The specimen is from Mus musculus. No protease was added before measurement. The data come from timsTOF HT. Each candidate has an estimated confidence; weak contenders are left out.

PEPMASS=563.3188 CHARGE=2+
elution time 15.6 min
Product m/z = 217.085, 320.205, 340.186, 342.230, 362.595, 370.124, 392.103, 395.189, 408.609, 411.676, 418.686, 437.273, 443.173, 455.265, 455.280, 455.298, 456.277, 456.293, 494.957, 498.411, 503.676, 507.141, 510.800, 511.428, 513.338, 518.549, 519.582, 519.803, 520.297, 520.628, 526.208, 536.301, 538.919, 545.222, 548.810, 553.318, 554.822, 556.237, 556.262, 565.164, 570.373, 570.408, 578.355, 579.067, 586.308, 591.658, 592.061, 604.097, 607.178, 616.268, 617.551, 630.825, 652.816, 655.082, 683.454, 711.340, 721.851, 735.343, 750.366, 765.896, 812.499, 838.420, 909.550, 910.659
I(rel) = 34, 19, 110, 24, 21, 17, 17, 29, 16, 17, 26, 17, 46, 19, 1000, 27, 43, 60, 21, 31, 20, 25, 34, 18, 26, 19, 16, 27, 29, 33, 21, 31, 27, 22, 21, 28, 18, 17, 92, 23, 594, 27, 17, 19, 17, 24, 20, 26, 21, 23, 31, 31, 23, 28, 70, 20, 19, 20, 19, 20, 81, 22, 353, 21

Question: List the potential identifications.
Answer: SEPEIPKGIR (confidence 0.99)

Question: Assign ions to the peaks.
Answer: 217.085 -> b2 | 340.186 -> int PEI | 342.230 -> y6(2+) | 443.173 -> b4 | 455.280 -> y8(2+) | 456.293 -> y4-17 | 510.800 -> y9-18(2+) | 519.803 -> y9(2+) | 556.262 -> b5 | 570.373 -> y5 | 683.454 -> y6 | 812.499 -> y7 | 838.420 -> b8 | 909.550 -> y8

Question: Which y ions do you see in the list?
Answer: y5, y6, y7, y8 and y9.

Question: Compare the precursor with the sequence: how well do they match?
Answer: +3.6 ppm, based on a calculated m/z of 563.3168.

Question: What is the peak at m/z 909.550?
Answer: mz=909.550; ion=y8; description=the last 8 residues (PEIPKGIR), charge 1+